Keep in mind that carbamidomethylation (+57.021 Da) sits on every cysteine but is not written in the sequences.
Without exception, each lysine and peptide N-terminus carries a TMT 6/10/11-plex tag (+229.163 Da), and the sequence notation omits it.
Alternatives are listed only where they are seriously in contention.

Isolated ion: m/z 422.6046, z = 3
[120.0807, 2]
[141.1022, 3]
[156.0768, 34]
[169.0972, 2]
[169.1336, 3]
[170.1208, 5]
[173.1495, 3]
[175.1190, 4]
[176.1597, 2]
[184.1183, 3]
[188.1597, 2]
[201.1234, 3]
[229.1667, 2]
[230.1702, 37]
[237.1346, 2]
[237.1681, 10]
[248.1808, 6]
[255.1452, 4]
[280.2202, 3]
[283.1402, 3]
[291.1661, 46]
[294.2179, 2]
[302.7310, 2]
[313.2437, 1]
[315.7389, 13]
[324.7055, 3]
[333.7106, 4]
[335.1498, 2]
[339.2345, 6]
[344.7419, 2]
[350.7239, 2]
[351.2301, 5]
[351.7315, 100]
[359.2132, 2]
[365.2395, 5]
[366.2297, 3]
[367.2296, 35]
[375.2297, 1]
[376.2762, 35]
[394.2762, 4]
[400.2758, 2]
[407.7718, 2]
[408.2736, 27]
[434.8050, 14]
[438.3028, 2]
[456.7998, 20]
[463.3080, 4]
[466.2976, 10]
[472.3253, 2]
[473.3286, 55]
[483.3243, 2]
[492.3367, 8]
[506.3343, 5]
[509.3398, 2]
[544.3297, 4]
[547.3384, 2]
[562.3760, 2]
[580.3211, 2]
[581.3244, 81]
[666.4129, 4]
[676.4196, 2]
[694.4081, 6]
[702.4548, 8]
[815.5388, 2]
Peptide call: HVDIVPK
ID confidence: confident, 98%
Modifications: only the fixed ones
Elemental formula: C53[13C]8H102N12[15N]2O14
Calculated mass: 1264.7909 Da
Cleavages seen: 6 of 6
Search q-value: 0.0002
Precursor neutral mass: 1264.792 Da
Fragment annotation: 376.2762 = y1; 473.3286 = y2; 237.1681 = y2^2+; 229.1667 = y4^3+; 367.2296 = b1; 184.1183 = b1^2+; 466.2976 = b2; 581.3244 = b3; 291.1661 = b3^2+; 694.4081 = b4; 339.2345 = a1; 438.3028 = a2; 666.4129 = a4; 230.1702 = cleaved tag

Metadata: Source organism: Rattus norvegicus. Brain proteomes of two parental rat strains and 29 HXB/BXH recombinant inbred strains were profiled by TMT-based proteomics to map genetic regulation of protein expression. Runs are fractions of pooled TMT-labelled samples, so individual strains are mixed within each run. The protease used was trypsin. Instrument and fragmentation method: Orbitrap Fusion, HCD.